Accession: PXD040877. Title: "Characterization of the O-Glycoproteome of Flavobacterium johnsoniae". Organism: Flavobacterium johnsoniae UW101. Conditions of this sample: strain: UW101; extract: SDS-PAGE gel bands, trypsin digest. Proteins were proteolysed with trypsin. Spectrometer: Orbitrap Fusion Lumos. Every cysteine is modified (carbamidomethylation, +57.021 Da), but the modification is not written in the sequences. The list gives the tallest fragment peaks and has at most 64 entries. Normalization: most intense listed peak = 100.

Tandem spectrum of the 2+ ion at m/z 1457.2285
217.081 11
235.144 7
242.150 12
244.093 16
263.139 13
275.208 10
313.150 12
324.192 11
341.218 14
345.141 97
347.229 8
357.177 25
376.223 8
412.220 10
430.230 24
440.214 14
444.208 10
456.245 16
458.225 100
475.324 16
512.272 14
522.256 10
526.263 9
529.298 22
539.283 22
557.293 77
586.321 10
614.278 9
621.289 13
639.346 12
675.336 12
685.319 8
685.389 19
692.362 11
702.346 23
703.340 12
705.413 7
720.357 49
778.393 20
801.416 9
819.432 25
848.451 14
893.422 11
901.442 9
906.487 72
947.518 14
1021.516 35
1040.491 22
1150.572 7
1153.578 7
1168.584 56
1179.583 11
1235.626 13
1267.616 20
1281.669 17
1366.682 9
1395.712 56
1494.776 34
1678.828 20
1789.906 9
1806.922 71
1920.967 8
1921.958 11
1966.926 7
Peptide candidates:
- TDQLVYVSSNPSQVNIFDSNTESLKK [99%]
Cleavages seen: 17 of 25
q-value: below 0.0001
From protein: Hypothetical lipoprotein (Fjoh_1394, A5FK45)
Location: 47-72
Taxon: Flavobacterium johnsoniae
Marked peaks:
217.081 11 b2
235.144 7 internal-VY-28
242.150 12 internal-QL
244.093 16 internal-DQ
263.139 13 internal-VY
275.208 10 y2
313.150 12 internal-PSQ
324.192 11 unknown
341.218 14 internal-QLV
345.141 97 b3
347.229 8 unknown
357.177 25 internal-DQL
376.223 8 internal-LVY
412.220 10 internal-PSQV
430.230 24 a4
440.214 14 b4-18
444.208 10 unknown
456.245 16 internal-DQLV
458.225 100 b4
475.324 16 y4
512.272 14 unknown
522.256 10 unknown
526.263 9 internal-PSQVN
529.298 22 a5
539.283 22 b5-18
557.293 77 b5
586.321 10 unknown
614.278 9 unknown
621.289 13 unknown
639.346 12 internal-PSQVNI
675.336 12 unknown
685.319 8 unknown
685.389 19 unknown
692.362 11 a6
702.346 23 b6-18
703.340 12 unknown
705.413 7 y6
720.357 49 b6
778.393 20 unknown
801.416 9 b7-18
819.432 25 b7
848.451 14 unknown
893.422 11 unknown
901.442 9 unknown
906.487 72 y8
947.518 14 unknown
1021.516 35 y9
1040.491 22 unknown
1150.572 7 y10-18
1153.578 7 unknown
1168.584 56 y10
1179.583 11 unknown
1235.626 13 unknown
1267.616 20 unknown
1281.669 17 y11
1366.682 9 unknown
1395.712 56 y12
1494.776 34 y13
1678.828 20 unknown
1789.906 9 y16-17
1806.922 71 y16
1920.967 8 y17
1921.958 11 y17+i
1966.926 7 unknown